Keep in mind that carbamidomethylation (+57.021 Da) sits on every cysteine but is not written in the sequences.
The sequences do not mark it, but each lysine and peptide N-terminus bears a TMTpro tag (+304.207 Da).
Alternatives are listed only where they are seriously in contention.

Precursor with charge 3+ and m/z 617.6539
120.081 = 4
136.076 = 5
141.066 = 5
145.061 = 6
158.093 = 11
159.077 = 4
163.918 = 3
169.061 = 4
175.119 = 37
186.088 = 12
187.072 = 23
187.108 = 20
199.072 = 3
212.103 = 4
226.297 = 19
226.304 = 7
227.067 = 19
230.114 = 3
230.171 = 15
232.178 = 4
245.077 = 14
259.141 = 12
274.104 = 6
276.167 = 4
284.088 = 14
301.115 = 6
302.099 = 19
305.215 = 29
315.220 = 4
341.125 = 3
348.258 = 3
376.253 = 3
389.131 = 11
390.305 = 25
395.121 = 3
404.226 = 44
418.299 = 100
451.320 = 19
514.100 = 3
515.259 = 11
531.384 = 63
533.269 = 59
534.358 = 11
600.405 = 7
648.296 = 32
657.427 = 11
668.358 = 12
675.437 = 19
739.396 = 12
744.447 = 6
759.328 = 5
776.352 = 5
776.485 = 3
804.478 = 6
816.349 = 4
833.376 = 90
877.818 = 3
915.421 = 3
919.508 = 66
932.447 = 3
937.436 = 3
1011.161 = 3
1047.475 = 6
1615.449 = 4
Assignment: LLSGEDVGQDEGATR
Reliability: 99%
Molecular formula: C70[13C]7H128N20[15N]2O30
Theoretical neutral mass: 1849.9342 Da
Mass error: +3.0 ppm
Explained intensity: 82%
Bonds covered: 12 of 14
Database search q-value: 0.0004
Fragment annotation:
- b1, 418.299
- y8, 833.376
- b6, 919.508
- b2, 531.384
- y5, 533.269
- y4, 404.226
- y1, 175.119
- y6, 648.296
- intact tag, 305.215
- a1, 390.305
- internal-GE, 187.072
- internal-ED-H2O, 227.067
- internal-GED, 302.099
- b4, 675.437
- internal-ED, 245.077
- internal-GED-H2O, 284.088
- internal-GQ, 186.088
- y2-NH3, 259.141
- internal-SGED, 389.131
- y1-NH3, 158.093
- y5-H2O, 515.259
- b4-H2O, 657.427
- b3-H2O, 600.405
- b5, 804.478
- internal-SG, 145.061
- y10, 1047.475
- internal-SGE, 274.104
- internal-GQD, 301.115
- y7-NH3, 759.328
- y7, 776.352
- y2, 276.167
- internal-GE-H2O, 169.061
- internal-GAT-H2O, 212.103
- internal-GE-CO, 159.077
- y8-NH3, 816.349
- y9, 932.447
- y9-NH3, 915.421
- a5, 776.485
- internal-GAT, 230.114

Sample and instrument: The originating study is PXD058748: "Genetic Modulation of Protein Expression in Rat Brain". Source organism: Rattus norvegicus. Conditions of this sample: material: whole brain. The protease here was trypsin. Spectra were acquired by HCD fragmentation; the instrument was Orbitrap Fusion.